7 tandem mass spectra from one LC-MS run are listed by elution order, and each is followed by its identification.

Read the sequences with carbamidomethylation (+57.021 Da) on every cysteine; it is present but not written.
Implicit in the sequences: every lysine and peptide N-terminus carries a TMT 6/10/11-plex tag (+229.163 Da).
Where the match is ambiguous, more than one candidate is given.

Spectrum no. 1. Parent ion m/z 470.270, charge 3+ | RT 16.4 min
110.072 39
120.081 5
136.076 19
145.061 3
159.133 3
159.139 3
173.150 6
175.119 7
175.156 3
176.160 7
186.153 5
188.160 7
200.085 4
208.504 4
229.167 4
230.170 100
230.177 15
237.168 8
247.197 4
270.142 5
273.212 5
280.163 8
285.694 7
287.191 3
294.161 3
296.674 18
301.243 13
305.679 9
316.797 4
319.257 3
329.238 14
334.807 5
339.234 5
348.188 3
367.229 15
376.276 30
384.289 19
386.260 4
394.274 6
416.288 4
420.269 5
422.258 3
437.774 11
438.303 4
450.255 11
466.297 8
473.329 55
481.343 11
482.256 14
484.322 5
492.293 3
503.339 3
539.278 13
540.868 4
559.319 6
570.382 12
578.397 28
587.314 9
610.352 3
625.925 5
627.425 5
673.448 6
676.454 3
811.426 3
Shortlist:
- DHNVGSPPK, probability 95%
Backbone bonds with an ion: 5 of 8 | Precursor neutral mass: 1407.788 Da
Fragment ions: H immonium 110.072, tag ion 230.170, y2 2+ 237.168, y3 2+ 285.694, b4 2+ 348.188, y1 376.276, y2 473.329, b2 482.256, y3 570.382

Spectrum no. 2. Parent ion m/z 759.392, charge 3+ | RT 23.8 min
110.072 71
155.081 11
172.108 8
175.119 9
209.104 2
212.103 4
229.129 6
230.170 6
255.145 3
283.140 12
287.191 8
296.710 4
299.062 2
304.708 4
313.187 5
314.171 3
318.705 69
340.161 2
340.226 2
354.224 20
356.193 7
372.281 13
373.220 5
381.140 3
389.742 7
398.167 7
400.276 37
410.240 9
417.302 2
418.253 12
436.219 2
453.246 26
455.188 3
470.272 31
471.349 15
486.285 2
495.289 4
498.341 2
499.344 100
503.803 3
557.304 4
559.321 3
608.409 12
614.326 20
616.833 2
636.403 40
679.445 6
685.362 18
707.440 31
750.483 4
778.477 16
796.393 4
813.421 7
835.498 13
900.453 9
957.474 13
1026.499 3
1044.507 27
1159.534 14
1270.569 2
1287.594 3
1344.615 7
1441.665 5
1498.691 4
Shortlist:
- GLVHAAGPGQDSGSQAGSPPTR, probability 99%
Backbone bonds with an ion: 20 of 21 | Precursor neutral mass: 2275.154 Da
Fragment ions: H immonium 110.072, int GP 155.081, y1 175.119, int HA 209.104, int GPG 212.103, tag ion 230.170, int PGQ 283.140, b1 287.191, b4 2+ 318.705, int GPGQ 340.161, b5 2+ 354.224, y3-NH3 356.193, a2 372.281, y3 373.220, b6 2+ 389.742, int PGQD 398.167, b2 400.276, b7 2+ 418.253, y4-NH3 453.246, y4 470.272, a3 471.349, b9-H2O 2+ 486.285, b9 2+ 495.289, b3 499.344, y5 557.304, b10 2+ 559.321, a4 608.409, y6 614.326, b11 2+ 616.833, b4 636.403, a5 679.445, y7 685.362, b5 707.440, a6 750.483, b6 778.477, y8 813.421, b7 835.498, y9 900.453, y10 957.474, y11-H2O 1026.499, y11 1044.507, y12 1159.534, y13-NH3 1270.569, y13 1287.594, y14 1344.615, y15 1441.665, y16 1498.691

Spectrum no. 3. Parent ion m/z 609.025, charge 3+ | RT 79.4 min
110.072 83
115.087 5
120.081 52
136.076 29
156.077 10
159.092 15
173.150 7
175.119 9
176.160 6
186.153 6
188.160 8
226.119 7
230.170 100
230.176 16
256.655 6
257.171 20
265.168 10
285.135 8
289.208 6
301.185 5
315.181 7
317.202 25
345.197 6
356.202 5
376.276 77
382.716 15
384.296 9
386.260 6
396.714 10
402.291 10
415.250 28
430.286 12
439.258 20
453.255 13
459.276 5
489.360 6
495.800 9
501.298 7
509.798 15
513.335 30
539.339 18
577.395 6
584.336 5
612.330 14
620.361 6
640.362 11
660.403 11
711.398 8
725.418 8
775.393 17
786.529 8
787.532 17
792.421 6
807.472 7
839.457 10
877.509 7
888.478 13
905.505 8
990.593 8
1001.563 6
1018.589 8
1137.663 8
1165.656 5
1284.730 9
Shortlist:
- DRQYLLFFHK, probability 99%
Backbone bonds with an ion: 9 of 9 | Precursor neutral mass: 1824.053 Da
Fragment ions: H immonium 110.072, F immonium 120.081, Y immonium 136.076, tag ion 230.170, y2 2+ 257.171, int FH 285.135, b3 2+ 315.181, a1 317.202, b1 345.197, y1 376.276, b4 2+ 396.714, b5 2+ 453.255, b2 501.298, b6 2+ 509.798, y2 513.335, b3-NH3 612.330, y3 660.403, b4-NH3 775.393, b4 792.421, y4 807.472, a5 877.509, b5-NH3 888.478, b5 905.505, a6 990.593, b6-NH3 1001.563, b6 1018.589, a7 1137.663, b7 1165.656

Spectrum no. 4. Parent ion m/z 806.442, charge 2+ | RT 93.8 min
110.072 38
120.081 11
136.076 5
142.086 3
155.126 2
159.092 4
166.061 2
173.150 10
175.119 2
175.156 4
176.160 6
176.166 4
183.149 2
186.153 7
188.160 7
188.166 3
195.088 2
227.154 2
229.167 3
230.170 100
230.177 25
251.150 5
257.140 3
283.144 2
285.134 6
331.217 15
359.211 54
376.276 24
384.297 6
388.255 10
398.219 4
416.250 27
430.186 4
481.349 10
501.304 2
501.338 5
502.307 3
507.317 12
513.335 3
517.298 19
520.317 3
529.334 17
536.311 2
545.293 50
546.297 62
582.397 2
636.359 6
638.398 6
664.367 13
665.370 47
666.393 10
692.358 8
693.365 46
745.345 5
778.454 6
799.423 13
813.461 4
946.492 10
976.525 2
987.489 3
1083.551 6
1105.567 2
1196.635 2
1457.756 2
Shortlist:
- WLHFYEMK, probability 99%
Backbone bonds with an ion: 7 of 7 | Precursor neutral mass: 1610.869 Da
Fragment ions: H immonium 110.072, F immonium 120.081, Y immonium 136.076, W immonium 159.092, tag ion 230.170, y1 376.276, a1 388.255, int LHF 398.219, b1 416.250, a2 501.338, y2 507.317, b2 529.334, y3 636.359, a3 638.398, b3 666.393, y4 799.423, b4 813.461, y5 946.492, b5 976.525, y6 1083.551, b6 1105.567, y7 1196.635

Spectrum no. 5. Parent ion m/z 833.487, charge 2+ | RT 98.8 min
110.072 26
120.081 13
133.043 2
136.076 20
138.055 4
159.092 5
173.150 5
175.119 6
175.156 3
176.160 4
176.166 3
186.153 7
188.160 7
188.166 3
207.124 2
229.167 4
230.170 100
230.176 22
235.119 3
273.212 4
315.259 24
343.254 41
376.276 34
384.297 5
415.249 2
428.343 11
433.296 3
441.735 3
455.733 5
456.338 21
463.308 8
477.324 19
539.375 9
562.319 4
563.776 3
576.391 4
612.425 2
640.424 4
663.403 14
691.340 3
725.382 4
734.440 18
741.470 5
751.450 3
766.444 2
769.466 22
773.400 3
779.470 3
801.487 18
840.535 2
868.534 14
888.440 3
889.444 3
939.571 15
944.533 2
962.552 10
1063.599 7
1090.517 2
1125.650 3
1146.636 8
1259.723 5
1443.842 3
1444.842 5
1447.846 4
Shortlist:
- LLM[+15.9949]TEVAWTK, probability 99%
Backbone bonds with an ion: 8 of 9 | Precursor neutral mass: 1664.959 Da
Fragment ions: W immonium 159.092, tag ion 230.170, a1 315.259, b1 343.254, y1 376.276, a2 428.343, b2 456.338, y2 477.324, b3-CH4SO 539.375, b4-CH4SO 640.424, y3 663.403, y4 734.440, b5-CH4SO 769.466, p-CH4SO 2+ 801.487, b6-CH4SO 868.534, b7-CH4SO 939.571, y6-H2O 944.533, y6 962.552, y7 1063.599, b8-CH4SO 1125.650, y8-CH4SO 1146.636, y9-CH4SO 1259.723
Another precursor seems to contribute: GQFYYISDDTPHQSYDNLNYTLSK (4+, m/z 832.66): b2 415.249, y2 463.308, b3 562.319, y3 576.391, b4 725.382, b5 888.440

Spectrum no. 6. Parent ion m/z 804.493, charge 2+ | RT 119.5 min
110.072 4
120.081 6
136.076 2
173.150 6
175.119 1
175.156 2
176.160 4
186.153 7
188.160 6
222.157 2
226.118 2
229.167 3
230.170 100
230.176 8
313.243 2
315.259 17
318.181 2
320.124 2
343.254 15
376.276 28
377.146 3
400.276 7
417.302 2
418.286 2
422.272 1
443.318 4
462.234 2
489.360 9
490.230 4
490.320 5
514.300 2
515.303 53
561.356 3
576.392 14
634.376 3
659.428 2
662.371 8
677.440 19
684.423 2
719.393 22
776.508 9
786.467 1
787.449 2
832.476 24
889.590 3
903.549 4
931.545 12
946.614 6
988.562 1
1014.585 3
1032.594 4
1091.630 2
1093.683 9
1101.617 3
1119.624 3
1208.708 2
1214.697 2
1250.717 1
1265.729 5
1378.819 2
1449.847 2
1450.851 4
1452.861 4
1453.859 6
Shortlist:
- IGDFGLVTSLK, probability 99%
Backbone bonds with an ion: 10 of 10 | Precursor neutral mass: 1606.971 Da
Fragment ions: F immonium 120.081, tag ion 230.170, a1 315.259, int FGL 318.181, int GDF 320.124, b1 343.254, y1 376.276, int GDFG 377.146, b2 400.276, y2 489.360, b3 515.303, y3 576.392, a4 634.376, y4-H2O 659.428, b4 662.371, y4 677.440, b5 719.393, y5 776.508, b6 832.476, y6 889.590, a7 903.549, b7 931.545, y7 946.614, b8-H2O 1014.585, b8 1032.594, a9 1091.630, y8 1093.683, b9-H2O 1101.617, b9 1119.624, y9 1208.708, b10-H2O 1214.697, y10 1265.729

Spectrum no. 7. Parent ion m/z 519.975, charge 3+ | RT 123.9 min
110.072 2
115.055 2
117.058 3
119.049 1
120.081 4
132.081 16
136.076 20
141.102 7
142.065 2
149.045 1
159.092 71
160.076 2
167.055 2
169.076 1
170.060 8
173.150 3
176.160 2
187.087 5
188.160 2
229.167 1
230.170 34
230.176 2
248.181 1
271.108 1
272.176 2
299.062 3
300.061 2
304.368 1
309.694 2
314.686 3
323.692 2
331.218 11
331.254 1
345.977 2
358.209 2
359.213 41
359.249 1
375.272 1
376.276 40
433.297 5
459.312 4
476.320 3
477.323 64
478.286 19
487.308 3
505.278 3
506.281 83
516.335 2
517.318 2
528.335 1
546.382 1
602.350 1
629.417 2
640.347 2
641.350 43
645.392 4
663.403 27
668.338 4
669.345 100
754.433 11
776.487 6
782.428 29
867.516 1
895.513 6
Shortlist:
- EFYILWTK, probability 99%
Backbone bonds with an ion: 7 of 7 | Precursor neutral mass: 1556.903 Da
Fragment ions: F immonium 120.081, Y immonium 136.076, W immonium 159.092, tag ion 230.170, y3-NH3 2+ 323.692, a1 331.218, b1 359.213, y1-NH3 359.249, y1 376.276, y2-H2O 459.312, y2 477.323, a2 478.286, b2 506.281, a3 641.350, y3-H2O 645.392, y3 663.403, b3 669.345, a4 754.433, y4 776.487, b4 782.428, a5 867.516, b5 895.513

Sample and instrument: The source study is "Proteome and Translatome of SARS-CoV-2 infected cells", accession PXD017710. Organism(s): Homo sapiens. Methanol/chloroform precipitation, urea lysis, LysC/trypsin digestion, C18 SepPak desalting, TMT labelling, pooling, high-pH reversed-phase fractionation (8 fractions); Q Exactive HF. Sample conditions: run type: fraction series; material: cells; fraction: 7. enzyme=trypsin. Note that the data were acquired on Q Exactive HF with HCD fragmentation.